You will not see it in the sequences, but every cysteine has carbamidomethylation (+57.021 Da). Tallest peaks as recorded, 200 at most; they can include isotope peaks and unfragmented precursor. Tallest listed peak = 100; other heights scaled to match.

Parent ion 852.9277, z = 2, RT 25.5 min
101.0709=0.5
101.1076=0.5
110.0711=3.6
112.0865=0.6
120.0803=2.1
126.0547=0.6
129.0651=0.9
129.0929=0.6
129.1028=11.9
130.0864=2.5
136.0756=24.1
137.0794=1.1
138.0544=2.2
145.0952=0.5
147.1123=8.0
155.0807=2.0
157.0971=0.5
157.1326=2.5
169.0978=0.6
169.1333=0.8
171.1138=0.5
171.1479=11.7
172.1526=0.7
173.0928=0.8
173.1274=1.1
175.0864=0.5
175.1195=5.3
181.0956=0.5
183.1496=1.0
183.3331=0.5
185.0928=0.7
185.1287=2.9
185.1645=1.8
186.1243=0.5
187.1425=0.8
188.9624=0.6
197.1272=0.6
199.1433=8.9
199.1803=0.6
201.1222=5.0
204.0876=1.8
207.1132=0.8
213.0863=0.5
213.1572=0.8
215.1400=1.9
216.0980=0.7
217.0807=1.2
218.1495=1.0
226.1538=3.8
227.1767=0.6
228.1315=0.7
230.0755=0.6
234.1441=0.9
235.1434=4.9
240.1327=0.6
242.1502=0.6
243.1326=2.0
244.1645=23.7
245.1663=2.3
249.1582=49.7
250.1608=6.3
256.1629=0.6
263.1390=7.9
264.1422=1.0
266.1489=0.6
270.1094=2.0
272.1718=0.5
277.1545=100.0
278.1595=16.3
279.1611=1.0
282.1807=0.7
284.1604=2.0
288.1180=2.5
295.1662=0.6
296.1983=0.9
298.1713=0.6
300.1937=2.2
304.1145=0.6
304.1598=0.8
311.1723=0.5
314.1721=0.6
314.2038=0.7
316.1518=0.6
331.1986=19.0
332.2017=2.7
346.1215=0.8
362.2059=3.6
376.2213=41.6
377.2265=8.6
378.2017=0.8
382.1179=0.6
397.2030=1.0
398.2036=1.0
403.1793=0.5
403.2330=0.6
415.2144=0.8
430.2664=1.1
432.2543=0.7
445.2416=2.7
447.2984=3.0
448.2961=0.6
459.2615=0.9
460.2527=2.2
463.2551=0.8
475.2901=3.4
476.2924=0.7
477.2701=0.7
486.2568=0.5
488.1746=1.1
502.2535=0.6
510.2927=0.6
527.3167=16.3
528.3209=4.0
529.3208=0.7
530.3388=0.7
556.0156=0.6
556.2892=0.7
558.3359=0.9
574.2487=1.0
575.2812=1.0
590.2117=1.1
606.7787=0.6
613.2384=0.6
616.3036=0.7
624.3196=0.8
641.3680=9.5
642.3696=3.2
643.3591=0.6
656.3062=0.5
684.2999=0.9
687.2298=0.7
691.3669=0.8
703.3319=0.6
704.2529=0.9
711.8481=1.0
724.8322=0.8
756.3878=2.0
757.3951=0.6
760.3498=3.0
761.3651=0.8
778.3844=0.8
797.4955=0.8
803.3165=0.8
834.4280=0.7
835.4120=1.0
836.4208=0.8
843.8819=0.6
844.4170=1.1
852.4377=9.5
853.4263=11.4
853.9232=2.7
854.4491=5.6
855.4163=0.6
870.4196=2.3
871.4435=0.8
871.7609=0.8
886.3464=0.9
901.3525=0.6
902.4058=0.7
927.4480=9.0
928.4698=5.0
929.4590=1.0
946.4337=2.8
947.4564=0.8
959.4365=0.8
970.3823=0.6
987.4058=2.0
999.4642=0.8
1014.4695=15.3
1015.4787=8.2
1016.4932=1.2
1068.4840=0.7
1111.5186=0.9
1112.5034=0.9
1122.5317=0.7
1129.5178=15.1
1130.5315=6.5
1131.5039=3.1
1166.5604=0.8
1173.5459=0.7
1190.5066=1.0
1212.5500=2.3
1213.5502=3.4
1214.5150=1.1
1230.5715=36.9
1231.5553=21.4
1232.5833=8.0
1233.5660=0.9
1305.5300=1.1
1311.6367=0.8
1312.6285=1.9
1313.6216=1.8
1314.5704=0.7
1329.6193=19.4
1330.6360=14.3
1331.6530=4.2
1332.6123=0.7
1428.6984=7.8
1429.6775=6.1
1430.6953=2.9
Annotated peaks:
y1 +K 147.1123
y2 +P 244.1645
y3 +S 331.1986
y4 +V 430.2664
y5 +P 527.3167
y6 +N 641.3680
y7 +D 756.3878
y8 +N 870.4196
y9 +G 927.4480
y10 +S 1014.4695
y11 +D 1129.5178
y12 +T 1230.5715
y13 +V 1329.6193
y14 +V 1428.6984
b2 +IY 277.1545
b3 +V 376.2213
b4 +V 475.2901
b6 +TD 691.3669
b7 +S 778.3844
b8 +G 835.4120
y1-H2O 129.1028
y1-NH3 130.0864
y2-H2O 226.1538
y3-NH3 314.1721
y5-NH3 510.2927
y11-H2O 1111.5186
y11-NH3 1112.5034
y12-H2O 1212.5500
y12-NH3 1213.5502
y12-H2O²⁺ 606.7787
y13-H2O 1311.6367
y13-H2O²⁺ 656.3062
b5-H2O 558.3359
a2 249.1582
a4 447.2984
precursor-NH3²⁺ 844.4170
internal-SP-CO 157.0971
internal-PV-CO 169.1333
internal-VV-CO 171.1479
internal-VT-CO 173.1274
internal-SP 185.0928
internal-PV 197.1272
internal-VV 199.1433
internal-VT 201.1222
internal-TD 217.0807
internal-ND 230.0755
internal-YV-CO 235.1434
internal-YV 263.1390
internal-PVS-H2O 266.1489
internal-PVS 284.1604
internal-TDS 304.1145
internal-NPV 311.1723
internal-VTD 316.1518
internal-YVV 362.2059
internal-NPVS 398.2036
internal-VTDS 403.1793
internal-VVTD 415.2144
internal-YVVT 463.2551
imm(K) 101.1076
imm(Y) 136.0756
imm(Y) M+1 137.0794
internal-VV-CO M+1 172.1526
y2 M+1 245.1663
a2 M+1 250.1608
internal-YV M+1 264.1422
b2 M+1 278.1595
b2 M+2 279.1611
y3 M+1 332.2017
b3 M+1 377.2265
b4 M+1 476.2924
y5 M+1 528.3209
y5 M+2 529.3208
y6 M+1 642.3696
y7 M+1 757.3951
b8 M+1 836.4208
y10 M+1 1015.4787
Rank 1: IYVVTDSGNDNPVSPK [confident]
Modified residues: none | Formula: C74H117N19O27 | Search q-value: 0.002 | Observed mass: 1703.841 Da | Order taken from the database: I1-Y2

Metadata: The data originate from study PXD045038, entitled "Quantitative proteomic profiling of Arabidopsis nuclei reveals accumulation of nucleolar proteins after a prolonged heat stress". Organism of origin: Arabidopsis thaliana. Sample details: strain: Col-0; material: seedling nuclei; time: 15-day-old seedlings; medium: MS medium with 1% sucrose; extract: nuclear protein extract. Digestion: trypsin. The measurements were made on Q Exactive Plus.